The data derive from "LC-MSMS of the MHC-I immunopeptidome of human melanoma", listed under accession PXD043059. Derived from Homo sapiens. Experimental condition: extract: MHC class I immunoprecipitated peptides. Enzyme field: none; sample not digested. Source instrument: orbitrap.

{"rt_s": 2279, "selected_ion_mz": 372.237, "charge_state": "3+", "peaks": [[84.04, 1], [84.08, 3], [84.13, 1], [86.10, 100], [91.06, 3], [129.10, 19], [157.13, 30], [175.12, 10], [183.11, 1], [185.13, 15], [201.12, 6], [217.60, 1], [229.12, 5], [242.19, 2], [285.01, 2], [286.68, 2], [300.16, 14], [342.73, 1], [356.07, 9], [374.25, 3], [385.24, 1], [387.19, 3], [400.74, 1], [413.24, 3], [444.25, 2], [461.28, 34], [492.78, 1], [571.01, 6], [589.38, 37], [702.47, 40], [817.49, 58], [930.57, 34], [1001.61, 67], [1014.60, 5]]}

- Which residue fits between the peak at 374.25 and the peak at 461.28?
  The interval measures 87.03 and matches serine (S), residue mass 87.03.

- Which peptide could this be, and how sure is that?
  IAIDIKSAKR, 99%

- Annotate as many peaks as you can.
  - imm(K-NH3), 84.08
- imm(L/I), 86.10
- a2, 157.13
- y1, 175.12
- b2, 185.13
- int(ID-CO), 201.12
- int(ID), 229.12
- int(IK), 242.19
- y5-NH3^2, 286.68
- int(AID), 300.16
- y6-H2O^2, 342.73
- y3, 374.25
- a4, 385.24
- y7-NH3^2, 400.74
- b4, 413.24
- y4-NH3, 444.25
- y4, 461.28
- y5, 589.38
- y6, 702.47
- y7, 817.49
- y8, 930.57
- y9, 1001.61

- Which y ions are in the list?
  y1, y3, y4, y5, y6, y7, y8 and y9.

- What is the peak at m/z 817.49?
  At m/z 817.49: y7, corresponding to the last 7 residues (DIKSAKR), charge 1+.

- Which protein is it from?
  Exosome RNA helicase MTR4 (MTREX, P42285), residues 828 to 837.